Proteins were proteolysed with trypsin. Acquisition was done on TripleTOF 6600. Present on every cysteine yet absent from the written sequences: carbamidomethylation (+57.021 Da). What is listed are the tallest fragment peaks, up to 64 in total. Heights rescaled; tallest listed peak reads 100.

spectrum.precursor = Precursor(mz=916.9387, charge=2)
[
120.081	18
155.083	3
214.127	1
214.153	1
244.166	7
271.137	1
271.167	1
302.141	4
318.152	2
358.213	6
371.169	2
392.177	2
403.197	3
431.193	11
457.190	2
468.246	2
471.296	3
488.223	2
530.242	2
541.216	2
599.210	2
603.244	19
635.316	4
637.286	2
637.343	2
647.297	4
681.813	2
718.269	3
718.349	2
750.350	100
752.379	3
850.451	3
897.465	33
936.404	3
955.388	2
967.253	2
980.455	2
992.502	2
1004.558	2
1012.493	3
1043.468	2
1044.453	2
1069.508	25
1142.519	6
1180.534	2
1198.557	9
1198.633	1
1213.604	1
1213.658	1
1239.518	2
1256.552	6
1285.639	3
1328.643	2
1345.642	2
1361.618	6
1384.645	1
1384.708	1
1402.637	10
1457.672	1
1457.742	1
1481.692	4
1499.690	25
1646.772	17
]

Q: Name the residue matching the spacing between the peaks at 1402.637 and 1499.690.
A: Here the gap is 97.053, a match for proline (P) with its residue mass of 97.053.

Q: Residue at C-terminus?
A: Lysine (K).

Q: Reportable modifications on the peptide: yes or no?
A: The answer is no.

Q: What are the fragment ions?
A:
- F immonium, 120.081
- internal PG, 155.083
- y2+, 244.166
- y3+, 358.213
- internal PGFE, 431.193
- y4+, 471.296
- internal PGFEGD, 603.244
- b6+, 635.316
- y14++, 750.350
- y8+, 897.465
- b9+, 936.404
- y9+, 1012.493
- y10+, 1069.508
- y11-H2O+, 1180.534
- y11+, 1198.557
- y12+, 1345.642
- y13-H2O+, 1384.645
- y13+, 1402.637
- b14-H2O+, 1457.672
- y14-H2O+, 1481.692
- y14+, 1499.690
- y15+, 1646.772

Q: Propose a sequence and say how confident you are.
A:
- VSFPGFEGDPDDVLNPK | 0.99

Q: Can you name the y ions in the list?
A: y2, y3, y4, y8, y9, y10, y11, y12, y13, y14 and y15.

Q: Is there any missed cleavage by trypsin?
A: It has none.

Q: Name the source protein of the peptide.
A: methionine--tRNA ligase (CEY00_Acc06638, A0A2R6R235), residues 752 to 768.

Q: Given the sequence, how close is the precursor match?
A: A theoretical m/z of 916.9387 puts the error at 0.0 ppm.